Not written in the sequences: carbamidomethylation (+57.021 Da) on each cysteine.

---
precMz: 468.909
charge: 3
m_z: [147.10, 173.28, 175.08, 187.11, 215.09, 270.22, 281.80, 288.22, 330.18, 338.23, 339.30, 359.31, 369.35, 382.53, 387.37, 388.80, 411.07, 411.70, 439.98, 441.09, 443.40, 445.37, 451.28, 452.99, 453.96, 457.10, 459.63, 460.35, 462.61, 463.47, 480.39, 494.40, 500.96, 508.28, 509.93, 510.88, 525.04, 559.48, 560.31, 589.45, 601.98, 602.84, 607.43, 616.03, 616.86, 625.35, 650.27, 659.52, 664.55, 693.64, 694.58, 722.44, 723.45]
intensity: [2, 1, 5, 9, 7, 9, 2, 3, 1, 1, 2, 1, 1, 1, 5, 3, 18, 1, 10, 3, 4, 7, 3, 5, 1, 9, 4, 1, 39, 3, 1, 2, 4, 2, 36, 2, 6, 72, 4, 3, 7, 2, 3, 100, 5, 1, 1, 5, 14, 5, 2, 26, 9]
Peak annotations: 270.22 is b3-H2O+, 281.80 is y4++, 288.22 is b3+, 387.37 is b4+, 388.80 is y6++, 411.07 is y10+++, 439.98 is y11+++, 445.37 is y7++, 509.93 is y8++, 559.48 is y9++, 616.03 is y10++ or b11++
Candidate sequences:
1. SSLVELVDHYSR	0.99
Chemical formula: C61H97N17O21
Intensity explained: 56%
Bond coverage: 7 of 11
Precursor neutral mass: 1403.705 Da
Order not shown by the fragments: V7-D8, H9-R12

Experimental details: Source species: Magallana gigas. Sample conditions: material: gill mitochondria; extract: phosphoprotein-enriched mitochondrial proteins. Protease used: trypsin. Fragments were measured at unit resolution, so match them within 0.5 m/z.